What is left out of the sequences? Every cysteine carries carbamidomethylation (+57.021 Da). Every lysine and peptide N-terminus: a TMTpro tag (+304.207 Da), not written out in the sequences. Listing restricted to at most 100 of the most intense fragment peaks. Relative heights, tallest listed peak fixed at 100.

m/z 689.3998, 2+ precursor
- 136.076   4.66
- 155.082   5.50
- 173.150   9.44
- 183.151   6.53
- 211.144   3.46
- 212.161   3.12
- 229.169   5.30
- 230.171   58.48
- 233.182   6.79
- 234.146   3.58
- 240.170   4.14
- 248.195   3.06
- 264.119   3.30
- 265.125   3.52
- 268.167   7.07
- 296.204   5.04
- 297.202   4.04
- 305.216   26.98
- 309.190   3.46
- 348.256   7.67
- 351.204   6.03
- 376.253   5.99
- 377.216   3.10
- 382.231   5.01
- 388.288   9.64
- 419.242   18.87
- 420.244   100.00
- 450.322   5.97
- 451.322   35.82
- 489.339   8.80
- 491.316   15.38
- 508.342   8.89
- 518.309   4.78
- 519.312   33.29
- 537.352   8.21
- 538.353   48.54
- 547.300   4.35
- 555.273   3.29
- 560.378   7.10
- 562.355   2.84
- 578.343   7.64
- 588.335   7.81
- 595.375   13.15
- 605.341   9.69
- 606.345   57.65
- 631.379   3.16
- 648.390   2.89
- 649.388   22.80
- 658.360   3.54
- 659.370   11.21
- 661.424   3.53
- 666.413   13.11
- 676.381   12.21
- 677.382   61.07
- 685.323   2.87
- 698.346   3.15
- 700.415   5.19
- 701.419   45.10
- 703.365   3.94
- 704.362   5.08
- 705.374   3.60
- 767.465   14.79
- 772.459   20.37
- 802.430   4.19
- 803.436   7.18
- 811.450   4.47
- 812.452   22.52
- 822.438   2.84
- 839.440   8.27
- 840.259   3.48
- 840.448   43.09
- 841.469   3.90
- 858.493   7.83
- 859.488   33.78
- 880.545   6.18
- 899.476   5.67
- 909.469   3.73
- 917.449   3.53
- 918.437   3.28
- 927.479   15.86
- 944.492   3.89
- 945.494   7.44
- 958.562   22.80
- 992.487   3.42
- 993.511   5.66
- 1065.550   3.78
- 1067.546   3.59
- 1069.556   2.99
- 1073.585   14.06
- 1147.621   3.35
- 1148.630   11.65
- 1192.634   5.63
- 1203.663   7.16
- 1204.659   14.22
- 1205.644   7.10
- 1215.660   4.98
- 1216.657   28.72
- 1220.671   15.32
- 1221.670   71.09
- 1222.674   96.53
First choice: DVSAYSK - confident
Theoretical neutral mass: 1376.7797 Da
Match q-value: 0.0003
Protein match: Plectin (Plec, Q9QXS1)
Position in protein: 4571-4577
Order not fixed by the main ion series: none
Marked peaks: 420.244 b1; 677.382 b4; 606.345 b3; 538.353 y2; 701.419 y3; 840.448 b5; 451.322 y1; 859.488 y5; 519.312 b2; 305.216 tag ion; 649.388 a4; 958.562 y6; 812.452 a5; 772.459 y4; 927.479 b6; 491.316 a2; 659.370 b4-H2O; 588.335 b3-H2O; 136.076 imm(Y); 909.469 b6-H2O; 822.438 b5-H2O

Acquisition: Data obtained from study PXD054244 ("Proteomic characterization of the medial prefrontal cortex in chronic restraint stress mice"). In terms of species, the sample is from Mus musculus. Conditions of this sample: material: medial prefrontal cortex. Proteins were proteolysed with trypsin. Tandem mass spectra were obtained on Orbitrap Fusion Lumos.